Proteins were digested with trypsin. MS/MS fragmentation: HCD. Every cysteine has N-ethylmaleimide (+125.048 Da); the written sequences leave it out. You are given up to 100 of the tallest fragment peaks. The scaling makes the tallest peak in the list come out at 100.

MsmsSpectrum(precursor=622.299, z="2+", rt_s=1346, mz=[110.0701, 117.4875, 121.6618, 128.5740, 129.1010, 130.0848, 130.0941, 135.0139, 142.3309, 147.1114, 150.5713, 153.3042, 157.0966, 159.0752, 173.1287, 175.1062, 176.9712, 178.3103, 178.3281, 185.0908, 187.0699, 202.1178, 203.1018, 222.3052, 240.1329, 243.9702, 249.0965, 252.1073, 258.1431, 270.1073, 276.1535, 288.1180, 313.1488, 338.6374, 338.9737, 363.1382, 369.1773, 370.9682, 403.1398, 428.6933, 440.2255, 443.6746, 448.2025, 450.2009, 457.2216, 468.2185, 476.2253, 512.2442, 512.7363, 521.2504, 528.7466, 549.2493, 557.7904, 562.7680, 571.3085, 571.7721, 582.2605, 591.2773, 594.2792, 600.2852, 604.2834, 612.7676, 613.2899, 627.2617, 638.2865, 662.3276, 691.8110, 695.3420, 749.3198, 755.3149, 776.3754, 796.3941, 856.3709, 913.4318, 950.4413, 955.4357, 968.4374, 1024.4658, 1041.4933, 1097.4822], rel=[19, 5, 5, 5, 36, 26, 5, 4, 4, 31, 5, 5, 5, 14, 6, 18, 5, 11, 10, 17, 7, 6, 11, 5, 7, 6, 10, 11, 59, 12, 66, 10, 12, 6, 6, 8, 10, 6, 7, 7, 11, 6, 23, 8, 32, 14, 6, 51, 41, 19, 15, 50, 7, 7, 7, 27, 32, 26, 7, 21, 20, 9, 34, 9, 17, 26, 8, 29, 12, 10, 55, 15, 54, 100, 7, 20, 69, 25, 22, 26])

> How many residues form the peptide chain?
The peptide has 11 residues.

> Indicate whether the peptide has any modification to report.
Modifications to report: none.

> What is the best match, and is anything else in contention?
TTQHNITGDEK [very strong]

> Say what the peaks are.
110.0701 is imm(H); 129.1010 is y1-H2O; 130.0848 is y1-NH3; 147.1114 is y1; 159.0752 is internal TG; 175.1062 is a2; 185.0908 is b2-H2O; 203.1018 is b2; 252.1073 is internal HN; 258.1431 is y2-H2O; 276.1535 is y2; 313.1488 is b3-H2O; 440.2255 is a4; 448.2025 is y4; 457.2216 is y8 2+; 468.2185 is b4; 512.2442 is y9-H2O 2+; 512.7363 is y9-NH3 2+; 521.2504 is y9 2+; 549.2493 is y5; 562.7680 is y10-H2O 2+; 571.7721 is y10 2+; 582.2605 is b5; 613.2899 is p-H2O 2+; 662.3276 is y6; 695.3420 is b6; 776.3754 is y7; 796.3941 is b7; 913.4318 is y8; 968.4374 is b9; 1024.4658 is y9-NH3; 1041.4933 is y9; 1097.4822 is b10

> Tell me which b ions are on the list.
b2, b4, b5, b6, b7, b9 and b10.

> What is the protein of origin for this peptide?
BY PROTMAP: gi|647398297|emb|CDR42071.1| RHTO0S06e09450g1_1 [Rhodosporidium toruloides] (FGENESH: predicted gene_3.560, A0A0K3CBI4, Rhodotorula toruloides), residues 808 to 818 (not unique: other genes encoding it, 1).

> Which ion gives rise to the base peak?
m/z 913.4318 is y8: the last 8 residues (HNITGDEK), charge 1+.